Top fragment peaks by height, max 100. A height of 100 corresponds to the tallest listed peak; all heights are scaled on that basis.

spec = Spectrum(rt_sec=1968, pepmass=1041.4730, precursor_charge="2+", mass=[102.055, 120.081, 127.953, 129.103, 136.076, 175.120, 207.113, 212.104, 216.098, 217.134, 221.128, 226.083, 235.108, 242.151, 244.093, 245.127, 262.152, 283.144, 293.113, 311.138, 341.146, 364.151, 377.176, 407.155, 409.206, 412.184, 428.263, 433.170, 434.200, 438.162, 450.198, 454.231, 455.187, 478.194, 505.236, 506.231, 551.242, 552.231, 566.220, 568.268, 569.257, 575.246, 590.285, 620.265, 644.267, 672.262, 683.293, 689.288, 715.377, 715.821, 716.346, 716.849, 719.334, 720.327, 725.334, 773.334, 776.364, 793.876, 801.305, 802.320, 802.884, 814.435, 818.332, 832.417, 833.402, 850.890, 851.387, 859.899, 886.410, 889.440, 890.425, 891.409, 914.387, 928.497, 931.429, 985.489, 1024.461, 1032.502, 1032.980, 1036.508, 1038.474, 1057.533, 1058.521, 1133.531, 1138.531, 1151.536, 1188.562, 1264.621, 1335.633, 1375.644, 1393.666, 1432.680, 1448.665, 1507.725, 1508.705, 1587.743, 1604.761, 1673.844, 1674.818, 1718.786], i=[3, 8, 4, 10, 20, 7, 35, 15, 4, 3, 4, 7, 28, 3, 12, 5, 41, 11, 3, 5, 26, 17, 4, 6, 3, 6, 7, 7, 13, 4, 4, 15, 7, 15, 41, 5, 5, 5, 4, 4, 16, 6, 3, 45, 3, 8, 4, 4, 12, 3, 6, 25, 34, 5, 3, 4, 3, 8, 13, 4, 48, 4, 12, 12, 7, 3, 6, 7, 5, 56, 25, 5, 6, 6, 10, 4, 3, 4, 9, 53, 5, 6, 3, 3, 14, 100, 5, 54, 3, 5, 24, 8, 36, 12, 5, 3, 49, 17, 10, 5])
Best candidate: AYENPNEIDFGLVDAGDSR 99%
Modified residues: none | Elemental formula: C89H132N24O34 | Calculated mass: 2080.9338 Da | Precursor error: -1.1 ppm | Share of listed intensity explained: 70% | Bond coverage: 17 of 18 | Species: Methanococcus maripaludis | Order not fixed by the main ion series: A1-Y2
Identified fragments: 175.12 [y1], 262.15 [y2], 377.18 [y3], 434.20 [y4], 505.24 [y5], 620.27 [y6], 719.33 [y7], 832.42 [y8], 889.44 [y9], 1036.51 [y10], 1151.54 [y11], 1264.62 [y12], 1393.67 [y13], 1604.76 [y15], 802.88 [y15++], 859.90 [y16++], 235.11 [b2], 364.15 [b3], 478.19 [b4], 575.25 [b5], 689.29 [b6], 818.33 [b7], 245.13 [y2-NH3], 1133.53 [y11-H2O], 1375.64 [y13-H2O], 1587.74 [y15-NH3], 793.88 [y15-H2O++], 851.39 [y16-NH3++], 672.26 [b6-NH3], 801.31 [b7-NH3], 914.39 [b8-NH3], 207.11 [a2], 450.20 [a4], 212.10 [int NP], 216.10 [int EN-CO], 226.08 [int EN-H2O], 244.09 [int EN], 293.11 [int YE], 341.15 [int ENP], 407.16 [int YEN], 454.23 [int PNEI], 455.19 [int ENPN], 569.26 [int PNEID], 102.06 [immonium E], 120.08 [immonium F], 136.08 [immonium Y]

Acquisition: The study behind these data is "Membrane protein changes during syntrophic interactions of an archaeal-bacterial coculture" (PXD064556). Species listed for the study: Nitratidesulfovibrio vulgaris str. Hildenborough and Methanococcus maripaludis S2. Proteins were cut into peptides with trypsin. Fragmentation: HCD; instrument: Orbitrap Exploris 480.